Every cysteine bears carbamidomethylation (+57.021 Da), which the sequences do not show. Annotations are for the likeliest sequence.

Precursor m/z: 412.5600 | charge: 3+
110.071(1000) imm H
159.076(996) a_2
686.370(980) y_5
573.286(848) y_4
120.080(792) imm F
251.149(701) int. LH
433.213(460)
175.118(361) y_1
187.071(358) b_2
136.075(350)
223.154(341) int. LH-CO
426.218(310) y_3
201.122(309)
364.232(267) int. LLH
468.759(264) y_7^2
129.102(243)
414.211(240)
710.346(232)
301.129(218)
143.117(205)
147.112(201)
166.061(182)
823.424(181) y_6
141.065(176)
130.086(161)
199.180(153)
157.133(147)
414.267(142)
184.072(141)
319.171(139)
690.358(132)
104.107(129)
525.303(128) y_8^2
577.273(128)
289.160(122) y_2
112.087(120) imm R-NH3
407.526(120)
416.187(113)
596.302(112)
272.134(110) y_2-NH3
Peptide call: DALLHLFHNR
Est. probability: 99%
Calculated monoisotopic mass: 1234.6571 Da
Precursor mass error: +0.9 ppm
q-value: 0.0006
From protein: Bifunctional lysine-specific demethylase and histidyl-hydroxylase (LOC116305330, A0A6P8IYR4)
Position in protein: 624-633
Observed mass: 1234.658 Da
Residues whose order the peaks leave open: D1-A2

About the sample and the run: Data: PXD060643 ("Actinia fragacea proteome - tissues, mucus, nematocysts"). The sample under study is from Actinia fragacea. Conditions of this sample: extract: SDT buffer protein extract, trypsin digest. The proteins were cleaved with trypsin. Acquisition instrument: Q Exactive HF.